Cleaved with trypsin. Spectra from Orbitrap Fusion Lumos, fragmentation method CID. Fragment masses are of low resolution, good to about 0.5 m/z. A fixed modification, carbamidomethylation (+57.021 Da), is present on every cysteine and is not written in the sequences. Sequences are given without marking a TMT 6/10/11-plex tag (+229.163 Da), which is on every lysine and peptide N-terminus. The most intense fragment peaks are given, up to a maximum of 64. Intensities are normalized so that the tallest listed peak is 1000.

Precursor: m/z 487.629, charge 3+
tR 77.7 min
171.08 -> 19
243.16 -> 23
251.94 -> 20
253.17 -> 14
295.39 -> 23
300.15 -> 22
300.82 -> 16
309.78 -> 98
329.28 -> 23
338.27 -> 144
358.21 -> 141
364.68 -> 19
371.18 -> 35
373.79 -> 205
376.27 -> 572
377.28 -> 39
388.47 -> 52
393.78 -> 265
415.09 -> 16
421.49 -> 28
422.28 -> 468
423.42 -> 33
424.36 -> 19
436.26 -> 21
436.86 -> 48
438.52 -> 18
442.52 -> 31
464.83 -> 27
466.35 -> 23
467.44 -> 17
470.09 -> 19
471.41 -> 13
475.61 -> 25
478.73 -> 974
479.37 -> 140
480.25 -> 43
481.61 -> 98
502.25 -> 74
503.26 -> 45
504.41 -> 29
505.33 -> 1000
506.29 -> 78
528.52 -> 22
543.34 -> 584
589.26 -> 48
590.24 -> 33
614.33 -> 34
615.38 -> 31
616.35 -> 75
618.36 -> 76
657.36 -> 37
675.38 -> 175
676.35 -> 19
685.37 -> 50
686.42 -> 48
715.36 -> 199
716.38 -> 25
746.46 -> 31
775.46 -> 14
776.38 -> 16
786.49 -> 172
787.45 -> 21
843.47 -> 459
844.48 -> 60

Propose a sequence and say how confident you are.
GSEIVAGLEK [99%]

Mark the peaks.
309.78 y3^2+; 338.27 y4^2+; 358.21 b5^2+ or y1-18; 373.79 y5^2+; 376.27 y1; 377.28 y1 13C; 393.78 b6^2+; 422.28 b7^2+; 478.73 b8^2+; 481.61 precursor-18^3+; 505.33 y2; 506.29 y2 13C; 543.34 b9^2+; 616.35 b4; 618.36 y3; 657.36 y4-18; 675.38 y4; 676.35 y4 13C; 715.36 b5; 716.38 b5 13C; 746.46 y5; 786.49 b6; 787.45 b6 13C; 843.47 b7; 844.48 b7 13C

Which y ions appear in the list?
y1, y2, y3, y4 and y5.

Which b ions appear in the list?
b4, b5, b6, b7, b8 and b9.

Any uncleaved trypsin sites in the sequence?
None.

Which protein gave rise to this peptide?
Progranulin (GRN, P28799), residues 419 to 428.